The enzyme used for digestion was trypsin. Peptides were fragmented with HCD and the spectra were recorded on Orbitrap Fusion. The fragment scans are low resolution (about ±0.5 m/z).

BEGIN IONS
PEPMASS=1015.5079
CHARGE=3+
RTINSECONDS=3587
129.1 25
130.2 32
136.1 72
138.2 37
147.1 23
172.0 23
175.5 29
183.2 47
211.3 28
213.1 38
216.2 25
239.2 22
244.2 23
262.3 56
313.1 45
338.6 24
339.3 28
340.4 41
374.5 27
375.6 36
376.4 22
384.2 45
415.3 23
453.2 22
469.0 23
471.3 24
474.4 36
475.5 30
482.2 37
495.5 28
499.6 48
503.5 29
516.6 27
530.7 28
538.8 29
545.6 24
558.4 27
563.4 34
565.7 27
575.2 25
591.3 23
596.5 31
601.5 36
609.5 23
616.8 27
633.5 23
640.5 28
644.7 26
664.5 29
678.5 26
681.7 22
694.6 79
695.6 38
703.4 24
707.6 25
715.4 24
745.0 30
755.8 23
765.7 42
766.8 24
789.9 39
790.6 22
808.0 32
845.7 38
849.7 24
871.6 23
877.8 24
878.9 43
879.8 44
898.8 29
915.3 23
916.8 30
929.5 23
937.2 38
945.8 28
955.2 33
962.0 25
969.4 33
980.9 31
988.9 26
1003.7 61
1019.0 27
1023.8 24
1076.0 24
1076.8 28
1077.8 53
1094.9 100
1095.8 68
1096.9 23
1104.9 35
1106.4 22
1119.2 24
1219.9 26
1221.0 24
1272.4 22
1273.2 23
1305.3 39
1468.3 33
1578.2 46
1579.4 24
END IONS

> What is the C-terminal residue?
Lysine (K)

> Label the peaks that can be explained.
147.1,y1
262.3,y2
375.6,y3
503.5,y4
616.8,y5
845.7,y7
916.8,y8
1003.7,y9
1104.9,y10
1578.2,y14
789.9,y14 2+
239.2,b2
340.4,b3
694.6,b6
765.7,b7
879.8,b8
980.9,b9
1094.9,b10
596.5,b11 2+
1076.8,b10-H2O
211.3,a2
136.1,immonium Y
695.6,b6 13C
766.8,b7 13C
1095.8,b10 13C
1579.4,y14 13C

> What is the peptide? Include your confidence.
THTLQLANTNPLYPDFNTSADNIQIDK (99%)

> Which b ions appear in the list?
b2, b3, b6, b7, b8, b9, b10 and b11.

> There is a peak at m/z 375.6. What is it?
The signal at m/z 375.6 corresponds to y3, namely the last 3 residues (IDK), charge 1+.

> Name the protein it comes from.
N-acetylgalactosamine kinase (GALK2, A0A8D1L4I7), residues 115 to 141; the same sequence is also encoded elsewhere (other genes: 1).